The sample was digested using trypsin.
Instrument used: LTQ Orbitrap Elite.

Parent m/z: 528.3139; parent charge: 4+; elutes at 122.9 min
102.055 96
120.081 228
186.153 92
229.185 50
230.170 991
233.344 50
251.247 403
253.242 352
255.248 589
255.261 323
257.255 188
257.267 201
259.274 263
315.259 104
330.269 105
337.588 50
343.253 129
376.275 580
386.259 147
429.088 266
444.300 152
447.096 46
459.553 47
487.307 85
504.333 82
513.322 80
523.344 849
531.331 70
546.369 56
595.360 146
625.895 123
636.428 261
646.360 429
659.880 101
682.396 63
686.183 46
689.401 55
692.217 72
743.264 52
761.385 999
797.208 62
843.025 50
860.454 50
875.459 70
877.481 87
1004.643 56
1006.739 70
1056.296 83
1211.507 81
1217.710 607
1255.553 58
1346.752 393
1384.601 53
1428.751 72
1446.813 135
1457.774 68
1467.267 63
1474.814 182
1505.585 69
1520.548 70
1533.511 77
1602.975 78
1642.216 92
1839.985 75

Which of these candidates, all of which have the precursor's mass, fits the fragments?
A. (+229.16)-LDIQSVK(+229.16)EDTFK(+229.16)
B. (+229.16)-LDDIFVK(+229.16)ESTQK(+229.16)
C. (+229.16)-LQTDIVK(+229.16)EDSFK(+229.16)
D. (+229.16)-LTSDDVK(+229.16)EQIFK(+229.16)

The peptide is (+229.16)-LTSDDVK(+229.16)EQIFK(+229.16) (D). b and y ions matched to peaks: 3 for A, 4 for B, 3 for C and 13 for D.

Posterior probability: 99%
Fragment annotation:
ion	m/z
b5	761.385
tag ion	230.170
y2	523.344
b7	1217.710
y1	376.275
b4	646.360
b8	1346.752
y3	636.428
immonium F	120.081
b9	1474.814
b2	444.300
a9	1446.813
b1	343.253
y6++	625.895
a1	315.259
immonium E	102.055
int K(+229.16)E	487.307
b3-H2O	513.322
b3	531.331
b9-NH3	1457.774
b6	860.454